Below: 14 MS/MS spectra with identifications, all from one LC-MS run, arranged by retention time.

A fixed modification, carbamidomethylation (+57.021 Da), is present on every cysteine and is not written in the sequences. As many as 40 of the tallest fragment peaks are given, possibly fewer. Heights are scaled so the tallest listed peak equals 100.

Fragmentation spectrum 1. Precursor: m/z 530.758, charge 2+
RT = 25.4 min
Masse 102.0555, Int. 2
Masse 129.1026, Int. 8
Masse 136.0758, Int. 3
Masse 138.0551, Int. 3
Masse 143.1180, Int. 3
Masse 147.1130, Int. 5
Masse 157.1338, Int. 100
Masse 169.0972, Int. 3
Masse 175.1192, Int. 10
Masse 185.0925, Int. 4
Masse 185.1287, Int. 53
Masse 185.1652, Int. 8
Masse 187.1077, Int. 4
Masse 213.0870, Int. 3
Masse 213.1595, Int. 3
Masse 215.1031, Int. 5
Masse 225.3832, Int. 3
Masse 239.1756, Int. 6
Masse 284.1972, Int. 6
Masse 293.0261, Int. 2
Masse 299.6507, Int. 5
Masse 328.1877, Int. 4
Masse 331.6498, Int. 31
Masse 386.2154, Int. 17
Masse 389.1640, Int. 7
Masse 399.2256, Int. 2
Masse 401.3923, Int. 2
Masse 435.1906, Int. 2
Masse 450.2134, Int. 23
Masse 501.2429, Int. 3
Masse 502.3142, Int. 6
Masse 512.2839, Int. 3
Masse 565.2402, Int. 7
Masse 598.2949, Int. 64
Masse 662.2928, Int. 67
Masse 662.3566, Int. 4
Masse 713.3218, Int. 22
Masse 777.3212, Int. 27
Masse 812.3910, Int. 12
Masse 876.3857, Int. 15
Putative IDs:
#1 ALVDPDGAM(+15.99)R (99%)
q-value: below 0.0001
Neutral mass: 1059.501 Da
Residues the ladder does not order: A1-L2, G7-M9
Matched peaks: 157.1338 (a(2)), 175.1192 (y(1)), 185.0925 (DP-CO internal), 185.1287 (b(2)), 185.1652 (LV-CO internal), 187.1077 (VD-CO internal), 213.0870 (DP internal), 213.1595 (LV internal), 215.1031 (VD internal), 284.1972 (b(3)), 299.6507 (y(6)-CH4SO^2), 328.1877 (LVD internal), 331.6498 (y(6)^2), 386.2154 (y(4)-CH4SO), 389.1640 (y(7)^2), 399.2256 (b(4)), 450.2134 (y(4)), 501.2429 (y(5)-CH4SO), 565.2402 (y(5)), 598.2949 (y(6)-CH4SO), 662.2928 (y(6)), 713.3218 (y(7)-CH4SO), 777.3212 (y(7)), 812.3910 (y(8)-CH4SO), 876.3857 (y(8))

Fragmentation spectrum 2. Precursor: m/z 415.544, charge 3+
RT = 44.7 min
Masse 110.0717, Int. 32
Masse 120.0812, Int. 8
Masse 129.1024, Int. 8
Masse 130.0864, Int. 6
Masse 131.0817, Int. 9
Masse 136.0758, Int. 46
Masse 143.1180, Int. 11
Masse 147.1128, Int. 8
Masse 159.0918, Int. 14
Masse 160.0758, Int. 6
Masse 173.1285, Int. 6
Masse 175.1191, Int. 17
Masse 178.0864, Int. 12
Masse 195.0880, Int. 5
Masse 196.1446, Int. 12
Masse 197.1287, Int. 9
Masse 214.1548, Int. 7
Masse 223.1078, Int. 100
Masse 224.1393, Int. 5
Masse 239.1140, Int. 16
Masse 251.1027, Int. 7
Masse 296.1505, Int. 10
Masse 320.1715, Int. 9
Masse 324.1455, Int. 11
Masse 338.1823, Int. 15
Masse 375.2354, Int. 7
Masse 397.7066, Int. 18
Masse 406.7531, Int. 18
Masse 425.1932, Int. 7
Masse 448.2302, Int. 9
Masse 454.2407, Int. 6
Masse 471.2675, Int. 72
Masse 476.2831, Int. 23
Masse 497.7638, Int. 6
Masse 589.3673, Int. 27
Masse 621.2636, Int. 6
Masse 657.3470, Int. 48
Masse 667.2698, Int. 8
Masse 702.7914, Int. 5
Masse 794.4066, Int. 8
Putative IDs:
#1 SYVTHWPAQR (99%)
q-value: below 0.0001
Neutral mass: 1243.610 Da
Residues the ladder does not order: S1-Y2, P7-Q9
Matched peaks: 110.0717 (immonium H), 136.0758 (immonium Y), 159.0918 (immonium W), 175.1191 (y(1)), 223.1078 (a(2)), 239.1140 (TH internal), 251.1027 (b(2)), 296.1505 (HW-CO internal), 320.1715 (VTH-H2O internal), 324.1455 (HW internal), 338.1823 (VTH internal), 397.7066 (y(6)^2), 425.1932 (THW internal), 448.2302 (y(7)^2), 454.2407 (y(4)-NH3), 471.2675 (y(4)), 497.7638 (y(8)^2), 657.3470 (y(5)), 794.4066 (y(6))

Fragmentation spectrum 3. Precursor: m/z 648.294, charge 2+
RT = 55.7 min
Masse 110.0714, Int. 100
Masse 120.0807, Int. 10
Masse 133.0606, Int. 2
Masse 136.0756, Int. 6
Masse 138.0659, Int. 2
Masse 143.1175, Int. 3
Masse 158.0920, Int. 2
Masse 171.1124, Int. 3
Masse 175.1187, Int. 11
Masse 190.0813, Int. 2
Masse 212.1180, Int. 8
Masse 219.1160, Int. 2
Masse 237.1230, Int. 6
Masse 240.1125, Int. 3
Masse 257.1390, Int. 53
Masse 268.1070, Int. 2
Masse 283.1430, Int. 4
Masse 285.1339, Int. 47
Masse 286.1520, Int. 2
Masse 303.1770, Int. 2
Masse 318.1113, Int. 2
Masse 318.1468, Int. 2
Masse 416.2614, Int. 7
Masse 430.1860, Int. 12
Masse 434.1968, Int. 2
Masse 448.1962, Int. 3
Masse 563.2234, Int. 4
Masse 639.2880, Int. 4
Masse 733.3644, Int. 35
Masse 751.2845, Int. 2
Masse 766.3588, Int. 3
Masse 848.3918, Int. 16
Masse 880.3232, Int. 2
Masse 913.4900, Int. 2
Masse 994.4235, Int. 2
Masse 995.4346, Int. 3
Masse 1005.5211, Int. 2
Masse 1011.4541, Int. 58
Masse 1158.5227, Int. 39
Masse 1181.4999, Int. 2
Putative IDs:
#1 HFYDGMEIQR (99%)
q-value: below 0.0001
Neutral mass: 1294.573 Da
Residues the ladder does not order: G5-M6
Matched peaks: 110.0714 (immonium H), 120.0807 (immonium F), 136.0756 (immonium Y), 158.0920 (y(1)-NH3), 175.1187 (y(1)), 257.1390 (a(2)), 285.1339 (b(2)), 286.1520 (y(2)-NH3), 303.1770 (y(2)), 318.1113 (GME internal), 416.2614 (y(3)), 430.1860 (b(3)-H2O), 448.1962 (b(3)), 563.2234 (b(4)), 639.2880 (parent-H2O^2), 733.3644 (y(6)), 751.2845 (b(6)), 848.3918 (y(7)), 880.3232 (b(7)), 994.4235 (y(8)-NH3), 1011.4541 (y(8)), 1158.5227 (y(9))

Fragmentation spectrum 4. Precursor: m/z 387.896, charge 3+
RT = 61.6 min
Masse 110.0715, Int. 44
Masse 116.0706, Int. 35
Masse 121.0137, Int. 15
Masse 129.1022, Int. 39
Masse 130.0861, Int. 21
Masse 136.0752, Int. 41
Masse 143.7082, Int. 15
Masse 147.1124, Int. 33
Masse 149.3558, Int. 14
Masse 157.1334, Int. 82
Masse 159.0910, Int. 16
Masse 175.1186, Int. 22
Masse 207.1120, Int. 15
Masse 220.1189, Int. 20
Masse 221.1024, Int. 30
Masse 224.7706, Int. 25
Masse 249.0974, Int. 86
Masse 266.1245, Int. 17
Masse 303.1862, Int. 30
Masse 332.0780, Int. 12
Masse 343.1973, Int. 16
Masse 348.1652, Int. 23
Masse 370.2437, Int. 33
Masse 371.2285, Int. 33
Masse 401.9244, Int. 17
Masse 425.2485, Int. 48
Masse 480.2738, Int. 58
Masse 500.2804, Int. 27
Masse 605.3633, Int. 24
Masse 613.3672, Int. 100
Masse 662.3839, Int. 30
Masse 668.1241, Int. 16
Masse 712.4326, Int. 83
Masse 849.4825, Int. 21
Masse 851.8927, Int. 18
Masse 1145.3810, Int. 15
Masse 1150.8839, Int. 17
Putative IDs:
#1 ALQHVLERVP (99%)
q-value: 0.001
Neutral mass: 1160.666 Da
Residues the ladder does not order: A1-Q3, E7-V9
Matched peaks: 110.0715 (immonium H), 116.0706 (y(1)), 157.1334 (a(2)), 266.1245 (QH internal), 425.2485 (y(7)^2), 480.2738 (y(8)-H2O^2), 500.2804 (y(4)), 613.3672 (y(5)), 712.4326 (y(6)), 849.4825 (y(7))

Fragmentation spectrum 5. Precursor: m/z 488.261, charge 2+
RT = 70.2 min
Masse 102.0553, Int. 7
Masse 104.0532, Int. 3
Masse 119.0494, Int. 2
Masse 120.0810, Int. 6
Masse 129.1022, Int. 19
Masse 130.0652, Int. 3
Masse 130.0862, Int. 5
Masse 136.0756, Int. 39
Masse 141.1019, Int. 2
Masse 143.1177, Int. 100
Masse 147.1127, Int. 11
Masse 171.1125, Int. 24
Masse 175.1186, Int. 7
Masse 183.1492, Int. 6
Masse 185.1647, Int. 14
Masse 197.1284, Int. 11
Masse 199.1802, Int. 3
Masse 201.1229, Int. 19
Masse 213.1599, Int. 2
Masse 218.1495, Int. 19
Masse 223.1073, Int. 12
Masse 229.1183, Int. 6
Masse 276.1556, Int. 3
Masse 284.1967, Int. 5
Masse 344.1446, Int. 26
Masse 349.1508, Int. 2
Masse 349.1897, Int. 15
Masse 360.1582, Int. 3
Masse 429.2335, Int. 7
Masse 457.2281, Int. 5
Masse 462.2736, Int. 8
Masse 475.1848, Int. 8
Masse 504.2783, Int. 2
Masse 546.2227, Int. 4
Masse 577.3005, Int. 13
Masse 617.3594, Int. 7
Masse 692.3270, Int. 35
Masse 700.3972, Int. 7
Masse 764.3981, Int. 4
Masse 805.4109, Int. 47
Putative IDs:
#1 AVIDDLMAK (99%)
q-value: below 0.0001
Neutral mass: 974.507 Da
Residues the ladder does not order: A1-V2
Matched peaks: 104.0532 (immonium M), 129.1022 (y(1)-H2O), 130.0862 (y(1)-NH3), 143.1177 (a(2)), 147.1127 (y(1)), 171.1125 (b(2)), 185.1647 (VI-CO internal), 201.1229 (y(2)-NH3), 213.1599 (VI internal), 218.1495 (y(2)), 229.1183 (ID internal), 284.1967 (b(3)), 344.1446 (IDD internal), 349.1897 (y(3)), 360.1582 (DLM internal), 457.2281 (IDDL internal), 462.2736 (y(4)), 475.1848 (DDLM internal), 577.3005 (y(5)), 692.3270 (y(6)), 805.4109 (y(7))

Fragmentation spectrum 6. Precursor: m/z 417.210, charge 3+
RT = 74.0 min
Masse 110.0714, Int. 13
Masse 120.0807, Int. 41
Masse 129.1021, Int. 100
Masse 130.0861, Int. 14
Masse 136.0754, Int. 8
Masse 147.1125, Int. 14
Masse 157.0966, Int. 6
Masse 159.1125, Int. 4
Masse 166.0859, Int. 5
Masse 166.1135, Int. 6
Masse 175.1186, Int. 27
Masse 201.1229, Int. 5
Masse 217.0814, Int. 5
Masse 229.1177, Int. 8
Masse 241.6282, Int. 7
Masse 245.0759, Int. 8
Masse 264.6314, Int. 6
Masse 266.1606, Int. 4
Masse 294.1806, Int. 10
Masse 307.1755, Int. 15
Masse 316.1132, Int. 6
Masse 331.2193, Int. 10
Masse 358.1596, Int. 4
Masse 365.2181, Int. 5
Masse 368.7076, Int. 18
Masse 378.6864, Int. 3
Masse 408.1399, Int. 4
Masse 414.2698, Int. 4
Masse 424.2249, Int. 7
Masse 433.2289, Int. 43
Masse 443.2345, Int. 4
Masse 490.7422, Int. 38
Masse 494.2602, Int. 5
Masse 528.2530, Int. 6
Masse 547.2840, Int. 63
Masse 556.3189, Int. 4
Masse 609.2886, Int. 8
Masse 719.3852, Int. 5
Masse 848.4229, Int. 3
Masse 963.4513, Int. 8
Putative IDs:
#1 HKFDLDEAFK (99%)
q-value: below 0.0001
Neutral mass: 1248.608 Da
Residues the ladder does not order: H1-K2, F3-D4
Matched peaks: 110.0714 (immonium H), 120.0807 (immonium F), 129.1021 (y(1)-H2O), 130.0861 (y(1)-NH3), 147.1125 (y(1)), 264.6314 (b(4)^2), 266.1606 (b(2)), 294.1806 (y(2)), 316.1132 (DEA internal), 358.1596 (LDE internal), 365.2181 (y(3)), 378.6864 (b(6)^2), 494.2602 (y(4)), 528.2530 (b(4)), 609.2886 (y(5))

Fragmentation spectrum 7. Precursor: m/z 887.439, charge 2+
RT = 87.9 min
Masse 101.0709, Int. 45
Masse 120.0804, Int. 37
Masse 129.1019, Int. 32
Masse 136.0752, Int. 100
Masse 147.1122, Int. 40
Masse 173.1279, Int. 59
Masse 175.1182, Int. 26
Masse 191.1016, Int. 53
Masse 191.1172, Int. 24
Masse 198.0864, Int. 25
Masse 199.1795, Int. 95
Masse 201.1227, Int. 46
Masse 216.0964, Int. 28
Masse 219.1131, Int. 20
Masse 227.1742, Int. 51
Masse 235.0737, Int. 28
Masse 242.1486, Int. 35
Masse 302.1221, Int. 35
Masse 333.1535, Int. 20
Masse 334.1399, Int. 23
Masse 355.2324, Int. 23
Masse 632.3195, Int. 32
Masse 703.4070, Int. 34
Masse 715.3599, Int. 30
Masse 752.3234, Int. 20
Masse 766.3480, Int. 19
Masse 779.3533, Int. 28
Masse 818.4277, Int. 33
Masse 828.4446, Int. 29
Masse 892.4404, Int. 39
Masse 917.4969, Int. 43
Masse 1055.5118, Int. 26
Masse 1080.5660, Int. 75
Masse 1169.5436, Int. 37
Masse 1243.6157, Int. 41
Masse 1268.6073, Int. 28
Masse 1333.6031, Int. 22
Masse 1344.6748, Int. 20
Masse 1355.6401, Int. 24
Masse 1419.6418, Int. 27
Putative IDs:
#1 ILQSYNYLM(+15.99)QDEIK (99%)
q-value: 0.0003
Neutral mass: 1772.863 Da
Residues the ladder does not order: S4-Y5, Q10-I13
Matched peaks: 101.0709 (immonium Q), 129.1019 (y(1)-H2O), 136.0752 (immonium Y), 147.1122 (y(1)), 199.1795 (a(2)), 227.1742 (b(2)), 355.2324 (b(3)), 632.3195 (y(5)), 715.3599 (y(6)-CH4SO), 779.3533 (y(6)), 828.4446 (y(7)-CH4SO), 892.4404 (y(7)), 1055.5118 (y(8)), 1169.5436 (y(9)), 1268.6073 (y(10)-CH4SO), 1355.6401 (y(11)-CH4SO), 1419.6418 (y(11))

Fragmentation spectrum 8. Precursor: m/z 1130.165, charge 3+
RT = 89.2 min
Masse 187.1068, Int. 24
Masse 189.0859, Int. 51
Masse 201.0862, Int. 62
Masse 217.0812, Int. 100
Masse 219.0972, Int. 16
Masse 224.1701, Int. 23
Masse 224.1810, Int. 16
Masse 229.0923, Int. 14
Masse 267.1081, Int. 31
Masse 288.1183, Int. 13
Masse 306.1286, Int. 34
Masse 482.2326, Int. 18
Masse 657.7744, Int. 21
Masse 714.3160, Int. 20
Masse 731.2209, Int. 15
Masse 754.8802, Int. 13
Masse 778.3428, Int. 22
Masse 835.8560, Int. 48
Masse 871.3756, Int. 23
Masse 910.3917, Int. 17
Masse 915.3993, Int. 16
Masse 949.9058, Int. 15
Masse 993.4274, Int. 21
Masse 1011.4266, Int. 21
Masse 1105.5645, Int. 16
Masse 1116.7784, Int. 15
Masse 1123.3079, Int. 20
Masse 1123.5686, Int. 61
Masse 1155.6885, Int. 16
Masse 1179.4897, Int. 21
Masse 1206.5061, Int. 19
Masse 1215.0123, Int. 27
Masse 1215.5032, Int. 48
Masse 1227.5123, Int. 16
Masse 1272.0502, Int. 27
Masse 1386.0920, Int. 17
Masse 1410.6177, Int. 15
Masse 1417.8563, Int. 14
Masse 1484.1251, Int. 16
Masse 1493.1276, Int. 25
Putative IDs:
#1 HESKPSDETSESLQDASSSPEEALNNVDVSEA (90%)
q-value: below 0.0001
Neutral mass: 3387.473 Da
Residues the ladder does not order: H1-E2, S3-K4, P5-E8, S10-E11, S17-E22, L24-V29, E31-A32
Matched peaks: 187.1068 (VS internal), 189.0859 (TS internal), 201.0862 (y(2)-H2O), 217.0812 (ES internal), 219.0972 (y(2)), 229.0923 (NN internal), 267.1081 (b(2)), 288.1183 (y(3)-H2O), 306.1286 (y(3)), 482.2326 (b(4)), 657.7744 (b(12)^2), 714.3160 (b(13)^2), 778.3428 (b(14)^2), 835.8560 (b(15)^2), 871.3756 (b(16)^2), 910.3917 (b(8)), 949.9058 (b(18)-NH3^2), 993.4274 (b(9)-H2O), 1011.4266 (b(9)), 1179.4897 (b(22)^2), 1206.5061 (b(23)-NH3^2), 1215.0123 (b(23)^2), 1227.5123 (b(11)), 1484.1251 (b(28)-NH3^2)

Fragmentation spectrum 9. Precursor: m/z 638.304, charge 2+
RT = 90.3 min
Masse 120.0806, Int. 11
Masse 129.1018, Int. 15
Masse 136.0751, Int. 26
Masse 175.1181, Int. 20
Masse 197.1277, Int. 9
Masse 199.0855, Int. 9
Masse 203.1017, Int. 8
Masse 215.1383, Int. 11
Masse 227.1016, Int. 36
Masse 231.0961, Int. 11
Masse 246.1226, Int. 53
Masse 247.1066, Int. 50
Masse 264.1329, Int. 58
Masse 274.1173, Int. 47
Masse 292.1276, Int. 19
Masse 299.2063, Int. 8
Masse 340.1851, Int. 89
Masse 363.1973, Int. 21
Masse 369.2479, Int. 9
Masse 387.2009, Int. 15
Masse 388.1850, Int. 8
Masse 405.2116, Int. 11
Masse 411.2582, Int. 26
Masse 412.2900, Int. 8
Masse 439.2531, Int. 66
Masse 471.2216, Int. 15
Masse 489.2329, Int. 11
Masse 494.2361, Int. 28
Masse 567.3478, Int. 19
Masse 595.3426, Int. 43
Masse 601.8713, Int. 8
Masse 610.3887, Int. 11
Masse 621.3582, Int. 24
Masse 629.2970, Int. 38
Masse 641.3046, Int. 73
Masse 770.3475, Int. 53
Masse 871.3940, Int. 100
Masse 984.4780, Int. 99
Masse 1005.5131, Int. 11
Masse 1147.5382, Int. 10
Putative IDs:
#1 QYLTEFMSTR (99%)
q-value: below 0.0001
Neutral mass: 1274.593 Da
Residues the ladder does not order: S8-T9
Matched peaks: 120.0806 (immonium F), 136.0751 (immonium Y), 175.1181 (y(1)), 197.1277 (LT-H2O internal), 203.1017 (TE-CO internal), 215.1383 (LT internal), 231.0961 (TE internal), 264.1329 (a(2)), 274.1173 (b(2)-H2O), 292.1276 (b(2)), 363.1973 (y(3)), 387.2009 (b(3)-H2O), 388.1850 (b(3)-NH3), 405.2116 (b(3)), 489.2329 (b(4)-NH3), 494.2361 (y(4)), 629.2970 (parent-H2O^2), 641.3046 (y(5)), 770.3475 (y(6)), 871.3940 (y(7)), 984.4780 (y(8)), 1147.5382 (y(9))

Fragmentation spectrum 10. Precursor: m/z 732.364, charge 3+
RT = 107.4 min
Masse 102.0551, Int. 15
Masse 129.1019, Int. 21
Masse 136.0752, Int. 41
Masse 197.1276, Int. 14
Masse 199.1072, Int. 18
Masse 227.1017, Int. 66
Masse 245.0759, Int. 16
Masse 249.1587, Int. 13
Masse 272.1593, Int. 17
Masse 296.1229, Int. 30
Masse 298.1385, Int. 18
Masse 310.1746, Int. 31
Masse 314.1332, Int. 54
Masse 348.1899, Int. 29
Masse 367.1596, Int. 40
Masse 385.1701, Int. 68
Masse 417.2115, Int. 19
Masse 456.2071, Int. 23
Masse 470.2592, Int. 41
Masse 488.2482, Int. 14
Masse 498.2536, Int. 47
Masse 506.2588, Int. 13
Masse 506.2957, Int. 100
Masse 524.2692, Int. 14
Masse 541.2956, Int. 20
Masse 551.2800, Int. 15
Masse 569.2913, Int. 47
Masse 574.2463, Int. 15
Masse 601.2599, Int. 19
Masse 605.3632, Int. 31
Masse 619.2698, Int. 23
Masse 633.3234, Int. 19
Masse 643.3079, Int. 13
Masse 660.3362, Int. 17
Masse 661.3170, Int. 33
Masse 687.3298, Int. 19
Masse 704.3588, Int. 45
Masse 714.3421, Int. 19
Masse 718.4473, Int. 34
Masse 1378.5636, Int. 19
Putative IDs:
#1 KTEMGLTEEDEDVLVPVYK (90%)
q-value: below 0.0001
Neutral mass: 2194.070 Da
Residues the ladder does not order: K1-L6, T7-D12, P16-V17, Y18-K19
Matched peaks: 102.0551 (immonium E), 129.1019 (y(1)-H2O), 136.0752 (immonium Y), 272.1593 (GLT internal), 310.1746 (y(2)), 506.2957 (y(4)), 605.3632 (y(5)), 643.3079 (b(6)-NH3), 660.3362 (b(6)), 718.4473 (y(6)), 1378.5636 (b(12))

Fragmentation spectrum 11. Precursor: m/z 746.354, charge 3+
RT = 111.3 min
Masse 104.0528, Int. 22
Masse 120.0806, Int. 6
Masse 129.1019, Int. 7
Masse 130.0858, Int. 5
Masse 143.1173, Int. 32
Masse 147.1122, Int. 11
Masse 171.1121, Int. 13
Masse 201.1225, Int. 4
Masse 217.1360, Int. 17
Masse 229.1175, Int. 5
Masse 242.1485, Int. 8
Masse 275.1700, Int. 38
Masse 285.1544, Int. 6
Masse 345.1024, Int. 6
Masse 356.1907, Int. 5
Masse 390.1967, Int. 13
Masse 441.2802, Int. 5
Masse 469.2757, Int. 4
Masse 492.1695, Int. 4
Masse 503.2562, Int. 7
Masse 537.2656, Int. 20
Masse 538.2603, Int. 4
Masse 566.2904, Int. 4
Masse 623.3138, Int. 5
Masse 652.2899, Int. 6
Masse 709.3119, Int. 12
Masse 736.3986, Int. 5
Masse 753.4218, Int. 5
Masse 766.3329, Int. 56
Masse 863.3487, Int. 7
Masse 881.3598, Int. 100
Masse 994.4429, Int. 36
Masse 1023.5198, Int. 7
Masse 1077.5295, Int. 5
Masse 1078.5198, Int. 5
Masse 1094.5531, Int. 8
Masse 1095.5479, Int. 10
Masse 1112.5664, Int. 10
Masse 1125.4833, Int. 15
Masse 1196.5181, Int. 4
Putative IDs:
#1 GLAGGLNGLNSSAMIDGGDFDGAK (99%)
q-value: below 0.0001
Neutral mass: 2236.040 Da
Residues the ladder does not order: G1-L2, N7-L9, N10-S12, G22-A23
Matched peaks: 104.0528 (immonium M), 120.0806 (immonium F), 129.1019 (y(1)-H2O), 130.0858 (y(1)-NH3), 143.1173 (a(2)), 147.1122 (y(1)), 171.1121 (b(2)), 201.1225 (y(2)-NH3), 229.1175 (ID internal), 242.1485 (b(3)), 275.1700 (y(3)), 285.1544 (GLN internal), 345.1024 (DGGD internal), 356.1907 (b(5)), 390.1967 (y(4)), 441.2802 (a(6)), 469.2757 (b(6)), 537.2656 (y(5)), 566.2904 (b(7)-NH3), 623.3138 (b(8)-NH3), 652.2899 (y(6)), 709.3119 (y(7)), 736.3986 (b(9)-NH3), 753.4218 (b(9)), 766.3329 (y(8)), 863.3487 (y(9)-H2O), 881.3598 (y(9)), 994.4429 (y(10)), 1023.5198 (b(12)-H2O), 1094.5531 (b(13)-H2O), 1095.5479 (b(13)-NH3), 1112.5664 (b(13)), 1125.4833 (y(11)), 1196.5181 (y(12))

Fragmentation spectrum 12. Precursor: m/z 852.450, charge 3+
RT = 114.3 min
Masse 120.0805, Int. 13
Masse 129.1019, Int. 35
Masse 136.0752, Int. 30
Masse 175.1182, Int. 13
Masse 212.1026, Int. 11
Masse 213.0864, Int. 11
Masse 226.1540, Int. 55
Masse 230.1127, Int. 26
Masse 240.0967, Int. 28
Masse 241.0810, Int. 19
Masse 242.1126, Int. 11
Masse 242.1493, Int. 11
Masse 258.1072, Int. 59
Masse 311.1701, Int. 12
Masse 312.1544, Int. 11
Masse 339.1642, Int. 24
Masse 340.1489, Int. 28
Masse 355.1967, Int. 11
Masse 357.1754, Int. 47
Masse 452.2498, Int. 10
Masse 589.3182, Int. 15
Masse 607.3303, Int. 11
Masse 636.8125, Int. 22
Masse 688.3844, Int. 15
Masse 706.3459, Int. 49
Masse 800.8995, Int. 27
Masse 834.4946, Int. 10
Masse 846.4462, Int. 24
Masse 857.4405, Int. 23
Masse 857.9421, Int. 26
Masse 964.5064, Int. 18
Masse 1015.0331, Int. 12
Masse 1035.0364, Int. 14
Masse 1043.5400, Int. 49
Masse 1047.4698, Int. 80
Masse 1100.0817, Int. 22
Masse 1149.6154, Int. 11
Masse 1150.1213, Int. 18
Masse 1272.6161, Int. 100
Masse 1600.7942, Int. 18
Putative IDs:
#1 QEVLGTTIIGGTIPKPEDAPESFR (90%)
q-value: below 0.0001
Neutral mass: 2554.328 Da
Residues the ladder does not order: Q1-E2, T7-I8, G10-I13, P14-K15, P16-D18, A19-F23
Matched peaks: 120.0805 (immonium F), 175.1182 (y(1)), 226.1540 (PK internal), 230.1127 (a(2)), 240.0967 (b(2)-H2O), 241.0810 (b(2)-NH3), 258.1072 (b(2)), 339.1642 (b(3)-H2O), 340.1489 (b(3)-NH3), 355.1967 (KPE internal), 357.1754 (b(3)), 452.2498 (b(4)-H2O), 636.8125 (y(11)^2), 706.3459 (y(6)), 800.8995 (y(15)^2), 846.4462 (parent-H2O^3), 857.4405 (y(16)^2), 857.9421 (y(16)^2 iso1), 964.5064 (y(18)^2), 1015.0331 (y(19)^2), 1035.0364 (y(20)-NH3^2), 1043.5400 (y(20)^2), 1047.4698 (y(9)), 1100.0817 (y(21)^2), 1149.6154 (y(22)^2), 1150.1213 (y(22)^2 iso1), 1272.6161 (y(11)), 1600.7942 (y(15))

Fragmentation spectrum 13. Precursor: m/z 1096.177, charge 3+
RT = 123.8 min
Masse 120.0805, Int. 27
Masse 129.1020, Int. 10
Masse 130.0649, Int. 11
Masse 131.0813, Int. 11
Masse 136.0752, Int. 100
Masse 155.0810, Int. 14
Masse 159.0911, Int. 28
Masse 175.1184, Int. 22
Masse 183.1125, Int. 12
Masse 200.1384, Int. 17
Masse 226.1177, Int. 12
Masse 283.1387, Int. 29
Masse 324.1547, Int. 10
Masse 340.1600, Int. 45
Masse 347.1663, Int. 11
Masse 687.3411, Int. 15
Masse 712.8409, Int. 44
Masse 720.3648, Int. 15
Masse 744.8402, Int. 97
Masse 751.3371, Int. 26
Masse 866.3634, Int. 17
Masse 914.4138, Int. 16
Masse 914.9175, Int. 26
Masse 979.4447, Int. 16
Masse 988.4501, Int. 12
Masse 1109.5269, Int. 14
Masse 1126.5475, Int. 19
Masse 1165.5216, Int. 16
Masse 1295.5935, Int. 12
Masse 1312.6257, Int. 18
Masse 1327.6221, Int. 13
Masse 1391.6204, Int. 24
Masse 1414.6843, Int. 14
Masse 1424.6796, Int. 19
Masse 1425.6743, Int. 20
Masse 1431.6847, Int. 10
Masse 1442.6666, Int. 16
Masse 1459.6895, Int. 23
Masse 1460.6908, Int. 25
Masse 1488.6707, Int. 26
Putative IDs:
#1 QVQDDGDRLVWFPGANPPEWLDGSM(+15.99)IGDR (90%)
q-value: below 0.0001
Neutral mass: 3285.509 Da
Residues the ladder does not order: Q1-V10, P13-N16, P18-E19, G23-I26, G27-D28
Matched peaks: 120.0805 (immonium F), 155.0810 (PG internal), 159.0911 (immonium W), 175.1184 (y(1)), 200.1384 (a(2)), 226.1177 (PGA internal), 283.1387 (ANP internal), 324.1547 (PPE internal), 340.1600 (PGAN internal), 347.1663 (y(3)), 687.3411 (y(7)-CH4SO), 712.8409 (y(13)-CH4SO^2), 744.8402 (y(13)^2), 751.3371 (y(7)), 866.3634 (y(8)), 979.4447 (y(9)), 1109.5269 (b(10)-NH3), 1126.5475 (b(10)), 1165.5216 (y(10)), 1295.5935 (b(11)-NH3), 1312.6257 (b(11)), 1327.6221 (y(12)-CH4SO), 1391.6204 (y(12)), 1424.6796 (y(13)-CH4SO), 1425.6743 (y(13)-CH4SO iso1), 1442.6666 (b(12)-NH3), 1459.6895 (b(12)), 1460.6908 (b(12) iso1), 1488.6707 (y(13))

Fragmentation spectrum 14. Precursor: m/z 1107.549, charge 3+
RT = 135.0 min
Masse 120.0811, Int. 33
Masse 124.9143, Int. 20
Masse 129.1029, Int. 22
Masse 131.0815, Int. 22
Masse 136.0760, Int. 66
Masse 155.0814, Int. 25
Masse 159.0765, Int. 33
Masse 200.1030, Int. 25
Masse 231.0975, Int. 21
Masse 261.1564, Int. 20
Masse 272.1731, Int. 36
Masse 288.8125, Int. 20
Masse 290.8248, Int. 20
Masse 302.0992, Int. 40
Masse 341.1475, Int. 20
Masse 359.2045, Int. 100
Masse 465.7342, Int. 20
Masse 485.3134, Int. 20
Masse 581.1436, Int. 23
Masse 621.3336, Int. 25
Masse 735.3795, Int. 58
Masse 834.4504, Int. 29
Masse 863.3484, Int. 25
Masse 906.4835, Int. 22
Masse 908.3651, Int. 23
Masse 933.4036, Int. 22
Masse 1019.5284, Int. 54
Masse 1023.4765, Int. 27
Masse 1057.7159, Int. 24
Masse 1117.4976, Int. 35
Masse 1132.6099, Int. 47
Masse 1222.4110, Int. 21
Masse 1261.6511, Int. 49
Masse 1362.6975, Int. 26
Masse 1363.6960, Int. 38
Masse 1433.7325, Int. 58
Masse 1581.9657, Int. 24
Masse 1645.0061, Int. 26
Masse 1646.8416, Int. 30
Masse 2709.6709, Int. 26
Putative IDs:
#1 SAEYM(+15.99)THAPLGSLNSVGGVATEINAVNYVSPR (90%)
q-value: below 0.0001
Neutral mass: 3319.625 Da
Residues the ladder does not order: S1-A2, E3-L10, G11-V16, G17-V19, N24-A25, Y28-V29, P31-R32
Matched peaks: 131.0815 (a(2)), 136.0760 (immonium Y), 159.0765 (b(2)), 231.0975 (TE internal), 272.1731 (y(2)), 359.2045 (y(3)), 621.3336 (y(5)), 735.3795 (y(6)), 834.4504 (y(7)), 1019.5284 (y(9)), 1117.4976 (b(10)), 1132.6099 (y(10)), 1261.6511 (y(11)), 1362.6975 (y(12)), 1363.6960 (y(12) iso1), 1433.7325 (y(13)), 1646.8416 (y(16))

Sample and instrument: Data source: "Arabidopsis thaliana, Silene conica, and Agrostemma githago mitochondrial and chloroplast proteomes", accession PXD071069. The enzyme used for digestion was trypsin. Measured on Q Exactive HF (HCD).